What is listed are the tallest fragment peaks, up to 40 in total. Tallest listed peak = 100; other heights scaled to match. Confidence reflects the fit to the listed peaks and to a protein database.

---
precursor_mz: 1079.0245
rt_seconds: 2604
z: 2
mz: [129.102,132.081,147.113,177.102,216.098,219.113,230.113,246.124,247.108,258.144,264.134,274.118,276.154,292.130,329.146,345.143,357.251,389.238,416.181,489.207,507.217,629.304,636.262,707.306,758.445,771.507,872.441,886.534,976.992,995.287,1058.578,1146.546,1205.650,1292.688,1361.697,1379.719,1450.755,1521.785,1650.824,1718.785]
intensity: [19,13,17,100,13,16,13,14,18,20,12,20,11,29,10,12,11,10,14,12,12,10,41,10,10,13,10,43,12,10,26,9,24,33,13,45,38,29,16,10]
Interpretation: [Carbamidomethyl]-FSSQEAASSFGDDRLLIEK
Posterior probability: 90%
PTMs: carbamidomethylation on the N-terminus
Elemental formula: C93H145N25O34
Backbone bonds with an ion: 14 of 18
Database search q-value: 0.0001
Source protein: Propionyl-CoA carboxylase alpha chain, mitochondrial (Pcca, Q91ZA3)
Protein positions: 240-258
Protein's organism: Mus musculus
Observed mass: 2156.034 Da
Marked peaks: 129.10 y1-H2O, 147.11 y1, 177.10 a1, 216.10 SQ internal, 230.11 AAS internal, 258.14 y2-H2O, 264.13 a2, 274.12 b2-H2O, 276.15 y2, 292.13 b2, 329.15 QEA internal, 389.24 y3, 489.21 b4-H2O, 507.22 b4, 636.26 b5, 707.31 b6, 771.51 y6, 886.53 y7, 976.99 y18^2, 1058.58 y9, 1205.65 y10, 1292.69 y11, 1361.70 y12-H2O, 1379.72 y12, 1450.76 y13, 1521.79 y14, 1650.82 y15

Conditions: This sample is of Mus musculus origin. Recorded for this sample: material: keratinocytes; genotype: Cre-inducible TurboID-MAP3K1 transgenic. For digestion, trypsin was used. For these measurements the instrument was Orbitrap Eclipse and fragmentation was done by HCD.